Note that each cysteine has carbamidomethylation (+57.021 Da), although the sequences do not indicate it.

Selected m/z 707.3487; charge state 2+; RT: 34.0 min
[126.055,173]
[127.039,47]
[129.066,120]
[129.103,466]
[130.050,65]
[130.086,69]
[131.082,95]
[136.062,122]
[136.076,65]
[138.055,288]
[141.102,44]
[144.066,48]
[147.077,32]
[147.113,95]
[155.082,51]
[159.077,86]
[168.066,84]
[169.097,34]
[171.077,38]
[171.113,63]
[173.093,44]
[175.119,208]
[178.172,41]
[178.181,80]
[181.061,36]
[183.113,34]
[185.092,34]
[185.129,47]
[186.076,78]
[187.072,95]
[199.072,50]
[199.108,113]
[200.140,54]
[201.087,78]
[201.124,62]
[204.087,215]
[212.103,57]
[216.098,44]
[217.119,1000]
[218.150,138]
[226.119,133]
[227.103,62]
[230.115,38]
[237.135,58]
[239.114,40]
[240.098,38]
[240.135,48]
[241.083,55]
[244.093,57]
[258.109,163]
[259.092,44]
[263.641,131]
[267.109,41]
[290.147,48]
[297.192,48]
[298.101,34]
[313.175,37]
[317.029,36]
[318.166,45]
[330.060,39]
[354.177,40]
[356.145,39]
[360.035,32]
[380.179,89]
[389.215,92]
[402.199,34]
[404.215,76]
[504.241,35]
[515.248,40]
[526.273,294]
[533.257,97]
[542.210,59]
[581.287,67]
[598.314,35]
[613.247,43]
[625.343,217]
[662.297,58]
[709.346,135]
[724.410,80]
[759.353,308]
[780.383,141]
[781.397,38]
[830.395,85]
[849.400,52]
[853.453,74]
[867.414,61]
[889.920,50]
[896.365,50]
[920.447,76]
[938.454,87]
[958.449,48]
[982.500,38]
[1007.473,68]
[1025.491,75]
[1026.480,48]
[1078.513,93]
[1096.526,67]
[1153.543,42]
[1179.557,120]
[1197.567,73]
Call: LAVCHQASASATPT 0.99
Mods: only the fixed ones
Elemental formula: C58H96N18O21S
Calculated mass: 1412.6718 Da
Precursor error: +7.8 ppm
Protein match: Mitochondrial glutamate carrier 2 (Slc25a18, Q9DB41)
Organism: Mus musculus
Precursor neutral mass: 1412.683 Da
Specificity: one end was not made by the enzyme
Peak annotations:
217.12: y2
780.38: b7
709.35: b6
1179.56: b12-H2O
199.11: y2-H2O
1078.51: b11-H2O
938.45: b9
920.45: b9-H2O
1025.49: b10
1197.57: b12
1007.47: b10-H2O
1096.53: b11
581.29: b5
867.41: b8
212.10: int(ASA-H2O)
849.40: b8-H2O
185.13: b2
318.17: y3
230.12: int(ASA)
504.24: b10-H2O(2+)

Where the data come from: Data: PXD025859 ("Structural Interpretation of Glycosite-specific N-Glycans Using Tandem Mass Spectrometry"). Protein digestion was performed with trypsin. Tandem mass spectra were obtained on Orbitrap Fusion Lumos by means of HCD fragmentation.